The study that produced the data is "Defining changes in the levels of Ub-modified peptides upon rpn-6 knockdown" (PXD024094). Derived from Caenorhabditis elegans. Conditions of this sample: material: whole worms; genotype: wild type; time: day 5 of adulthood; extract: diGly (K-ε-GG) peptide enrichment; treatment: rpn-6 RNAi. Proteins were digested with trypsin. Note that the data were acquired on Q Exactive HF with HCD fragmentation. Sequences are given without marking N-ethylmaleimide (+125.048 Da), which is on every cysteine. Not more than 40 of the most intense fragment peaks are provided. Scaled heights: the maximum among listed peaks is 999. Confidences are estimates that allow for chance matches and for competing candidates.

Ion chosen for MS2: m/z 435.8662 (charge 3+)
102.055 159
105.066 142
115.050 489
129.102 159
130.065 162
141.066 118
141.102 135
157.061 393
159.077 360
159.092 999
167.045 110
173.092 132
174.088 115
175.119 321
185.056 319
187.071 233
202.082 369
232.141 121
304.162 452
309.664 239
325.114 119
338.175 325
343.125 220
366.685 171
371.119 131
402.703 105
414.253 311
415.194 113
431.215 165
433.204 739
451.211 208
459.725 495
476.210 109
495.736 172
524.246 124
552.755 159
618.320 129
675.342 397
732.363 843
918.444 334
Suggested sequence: SNGEWGK[GG]EER, probability 99%
Modified residues: a diglycine remnant of ubiquitin on K7; Calculated mass: 1304.5745 Da; Mass error: +1.7 ppm; Bond coverage: 8 of 9; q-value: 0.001; Protein: 32 kDa beta-galactoside-binding lectin (lec-1, P36573); Residues: 75-84; Taxon: Caenorhabditis elegans; Neutral mass: 1304.577 Da; Cleavage: one end was not made by the enzyme; Stretches of unproven order: S1-N2
Peak labels:
m/z 102.055: immonium E
m/z 159.077: GE-CO internal
m/z 159.092: immonium W
m/z 174.088: a2
m/z 175.119: y1
m/z 185.056: b2-NH3
m/z 187.071: GE internal
m/z 202.082: b2
m/z 304.162: y2
m/z 338.175: y4^2+
m/z 366.685: y5^2+
m/z 371.119: b4-NH3
m/z 415.194: y3-H2O
m/z 433.204: y3
m/z 451.211: y6-NH3^2+
m/z 459.725: y6^2+
m/z 524.246: y7^2+
m/z 552.755: y8^2+
m/z 675.342: y4
m/z 732.363: y5
m/z 918.444: y6